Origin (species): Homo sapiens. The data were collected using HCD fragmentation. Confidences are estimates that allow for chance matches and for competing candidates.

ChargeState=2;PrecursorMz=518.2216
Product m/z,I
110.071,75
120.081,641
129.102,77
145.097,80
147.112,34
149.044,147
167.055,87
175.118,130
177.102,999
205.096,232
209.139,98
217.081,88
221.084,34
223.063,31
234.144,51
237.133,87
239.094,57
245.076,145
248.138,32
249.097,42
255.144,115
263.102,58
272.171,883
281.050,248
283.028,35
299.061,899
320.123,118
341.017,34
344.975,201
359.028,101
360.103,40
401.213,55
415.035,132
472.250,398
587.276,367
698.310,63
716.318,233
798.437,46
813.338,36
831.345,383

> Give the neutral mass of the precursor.
(m/z − 1.00728) × 2 = 1034.429 Da.

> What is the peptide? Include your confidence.
GFDEDAEPR
Est. probability: 0.99

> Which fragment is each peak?
| m/z | ion |
|---|---|
| 120.081 | imm. F |
| 175.118 | y1 |
| 177.102 | a2 |
| 205.096 | b2 |
| 217.081 | int(DE-CO) |
| 245.076 | int(DE) |
| 255.144 | y2-NH3 |
| 263.102 | int(FD) |
| 272.171 | y2 |
| 320.123 | b3 |
| 360.103 | int(DED) |
| 401.213 | y3 |
| 472.250 | y4 |
| 587.276 | y5 |
| 698.310 | y6-H2O |
| 716.318 | y6 |
| 813.338 | y7-H2O |
| 831.345 | y7 |

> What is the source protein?
45 kDa calcium-binding protein (SDF4, Q9BRK5), residues 89 to 97.